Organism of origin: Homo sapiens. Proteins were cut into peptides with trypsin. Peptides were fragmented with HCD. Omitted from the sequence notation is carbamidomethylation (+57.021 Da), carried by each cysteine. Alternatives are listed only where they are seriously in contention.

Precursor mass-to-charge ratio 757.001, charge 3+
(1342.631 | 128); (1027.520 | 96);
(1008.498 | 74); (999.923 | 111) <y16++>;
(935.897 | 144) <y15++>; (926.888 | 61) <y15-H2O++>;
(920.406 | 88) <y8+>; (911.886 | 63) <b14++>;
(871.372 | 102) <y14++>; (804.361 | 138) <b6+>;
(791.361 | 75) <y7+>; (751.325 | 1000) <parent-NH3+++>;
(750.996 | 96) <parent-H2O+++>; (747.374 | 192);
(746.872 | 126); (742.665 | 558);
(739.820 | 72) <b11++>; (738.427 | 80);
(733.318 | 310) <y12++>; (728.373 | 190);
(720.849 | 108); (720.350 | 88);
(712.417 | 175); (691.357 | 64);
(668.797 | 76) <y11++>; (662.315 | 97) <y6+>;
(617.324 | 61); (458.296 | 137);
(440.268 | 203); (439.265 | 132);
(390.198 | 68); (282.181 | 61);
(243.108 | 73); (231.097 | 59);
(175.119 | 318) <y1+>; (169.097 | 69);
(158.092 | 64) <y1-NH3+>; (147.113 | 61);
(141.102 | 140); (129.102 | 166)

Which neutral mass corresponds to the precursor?
(m/z − 1.00728) × 3 = 2267.981 Da.

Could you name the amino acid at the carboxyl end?
Residue: arginine (R).

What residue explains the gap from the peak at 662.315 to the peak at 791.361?
Spacing 129.046 -> glutamate (E), residue mass 129.043.

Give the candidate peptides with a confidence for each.
[+43.0058]-ARQEFEERMEEESQSQGR
Chance of being right: 99%

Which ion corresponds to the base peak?
Peak m/z 751.325 -> parent-NH3+++: the whole peptide after loss of ammonia.

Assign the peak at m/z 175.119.
m/z 175.119 is y1+: the last residue (R), charge 1+.

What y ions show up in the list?
y1, y6, y7, y8, y11, y12, y14, y15 and y16.

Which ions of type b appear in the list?
b6, b11 and b14.